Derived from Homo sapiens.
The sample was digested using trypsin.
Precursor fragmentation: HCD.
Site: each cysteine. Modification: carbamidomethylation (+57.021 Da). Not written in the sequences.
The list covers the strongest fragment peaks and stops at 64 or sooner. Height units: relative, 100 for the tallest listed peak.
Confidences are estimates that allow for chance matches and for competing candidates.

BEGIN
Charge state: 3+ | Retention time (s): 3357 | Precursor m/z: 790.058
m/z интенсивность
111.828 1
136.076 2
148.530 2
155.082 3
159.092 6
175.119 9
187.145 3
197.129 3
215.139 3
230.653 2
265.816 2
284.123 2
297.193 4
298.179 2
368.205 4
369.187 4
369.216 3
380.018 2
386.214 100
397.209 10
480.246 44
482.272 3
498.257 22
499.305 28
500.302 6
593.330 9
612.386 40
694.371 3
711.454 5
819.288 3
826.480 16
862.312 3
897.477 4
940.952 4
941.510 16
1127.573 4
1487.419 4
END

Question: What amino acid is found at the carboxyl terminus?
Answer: It is arginine (R).

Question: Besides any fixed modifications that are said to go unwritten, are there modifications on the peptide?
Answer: Yes. Present: cyclisation to pyroglutamate on the N-terminus.

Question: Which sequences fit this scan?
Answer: (pyro)-QATLTLTQGPSCWDDVLIPNR, secure, 99%

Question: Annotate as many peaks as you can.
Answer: 155.082 [a2]; 159.092 [immonium W]; 175.119 [y1]; 187.145 [int TL-CO]; 197.129 [int TL-H2O]; 215.139 [int TL]; 284.123 [b3]; 298.179 [y5-NH3++]; 368.205 [y3-H2O]; 369.187 [y3-NH3]; 369.216 [a4]; 386.214 [y3]; 397.209 [b4]; 480.246 [b5-H2O]; 482.272 [y4-NH3]; 498.257 [b5]; 499.305 [y4]; 593.330 [b6-H2O]; 612.386 [y5]; 694.371 [b7-H2O]; 711.454 [y6]; 826.480 [y7]; 897.477 [b9]; 941.510 [y8]; 1127.573 [y9]

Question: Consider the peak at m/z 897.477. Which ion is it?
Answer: It is b9 at m/z 897.477: the first 9 residues (QATLTLTQG), charge 1+.

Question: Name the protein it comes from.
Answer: E3 ubiquitin-protein ligase parkin (PRKN, O60260), residues 171 to 191.

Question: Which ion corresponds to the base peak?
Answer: m/z 386.214 is identified as y3, representing the last 3 residues (PNR), charge 1+.

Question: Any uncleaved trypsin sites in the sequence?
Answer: No, none.